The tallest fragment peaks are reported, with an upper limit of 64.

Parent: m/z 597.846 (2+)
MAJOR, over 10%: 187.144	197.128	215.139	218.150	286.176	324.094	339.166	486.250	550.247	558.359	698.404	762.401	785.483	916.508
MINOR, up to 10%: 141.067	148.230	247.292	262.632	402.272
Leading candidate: (pyro)-QINANLGVLAAK - probable
Calculated mass: 1193.6768 Da
Share of listed intensity explained: 33%
Cleavages seen: 5 of 11
Organism: Caenorhabditis elegans
Neutral mass: 1193.677 Da
Order not shown by the fragments: Q1-N3, N5-L6, G7-V8, L9-A10, A11-K12
Peak assignments: b3 at 339.17, a2 at 197.13, y6 at 558.36, y2 at 218.15, y8 at 785.48, y4 at 402.27

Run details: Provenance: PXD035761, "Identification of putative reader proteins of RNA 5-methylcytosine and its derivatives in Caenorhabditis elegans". The material is from Caenorhabditis elegans. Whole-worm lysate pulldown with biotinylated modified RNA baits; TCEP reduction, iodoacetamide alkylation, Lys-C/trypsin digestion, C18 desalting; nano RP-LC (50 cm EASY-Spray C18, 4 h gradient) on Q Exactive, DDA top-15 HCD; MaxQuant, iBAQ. Conditions of this sample: material: whole worm lysate, RNA bait pulldown; time: gravid adult; medium: NGM plates with E. coli HB101. The digesting enzyme was trypsin. For these measurements the instrument was Q Exactive. Peaks come from MaxQuant's processed lists, in which most multiply charged fragments are given as 1+.